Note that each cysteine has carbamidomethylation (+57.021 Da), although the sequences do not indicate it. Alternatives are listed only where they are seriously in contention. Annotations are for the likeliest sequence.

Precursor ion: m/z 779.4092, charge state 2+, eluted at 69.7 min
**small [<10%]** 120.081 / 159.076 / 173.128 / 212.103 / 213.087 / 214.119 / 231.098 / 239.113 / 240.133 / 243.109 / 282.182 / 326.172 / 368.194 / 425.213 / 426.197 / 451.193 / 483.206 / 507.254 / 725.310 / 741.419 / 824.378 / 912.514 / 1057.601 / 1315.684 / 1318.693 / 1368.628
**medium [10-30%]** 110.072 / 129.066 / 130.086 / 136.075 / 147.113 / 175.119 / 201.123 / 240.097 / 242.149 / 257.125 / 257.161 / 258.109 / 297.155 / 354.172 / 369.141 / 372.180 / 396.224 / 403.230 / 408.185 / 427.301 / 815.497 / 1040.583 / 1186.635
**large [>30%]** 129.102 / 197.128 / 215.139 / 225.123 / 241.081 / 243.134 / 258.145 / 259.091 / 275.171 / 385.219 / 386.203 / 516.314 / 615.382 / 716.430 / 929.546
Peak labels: 129.102 [y1-H2O+], 130.086 [y1-NH3+], 147.113 [y1+], 173.128 [int(VT-CO)], 201.123 [int(VT)], 214.119 [int(NV)], 215.139 [a2+], 225.123 [b2-H2O+], 231.098 [int(EE-CO)], 240.097 [int(EQ-H2O)], 241.081 [int(EE-H2O)], 242.149 [int(LQ)], 243.109 [int(QN)], 243.134 [b2+], 257.125 [int(QQ)], 257.161 [y2-H2O+], 258.109 [int(EQ)], 258.145 [y2-NH3+], 259.091 [int(EE)], 275.171 [y2+], 372.180 [b3+], 385.219 [y3-H2O+], 386.203 [y3-NH3+], 403.230 [y3+], 483.206 [b4-H2O+], 516.314 [y4+], 615.382 [y5+], 716.430 [y6+], 725.310 [b6-H2O+], 815.497 [y7+], 824.378 [b7-H2O+], 912.514 [y8-NH3+], 929.546 [y8+], 1057.601 [y9+], 1186.635 [y10+], 1315.684 [y11+]
Peptide matches:
* ELEEQNVTVLQQK [99%]
Modified residues: none
Share of listed intensity explained: 74%
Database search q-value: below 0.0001

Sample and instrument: The origin of the sample is Schistosoma mansoni. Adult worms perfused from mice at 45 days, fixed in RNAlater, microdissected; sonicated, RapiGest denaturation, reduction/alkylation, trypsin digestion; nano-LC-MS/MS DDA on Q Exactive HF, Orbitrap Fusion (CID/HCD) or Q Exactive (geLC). Conditions of this sample: material: male head; time: adult, 45 days after mouse infection; sex: male. Digest: trypsin.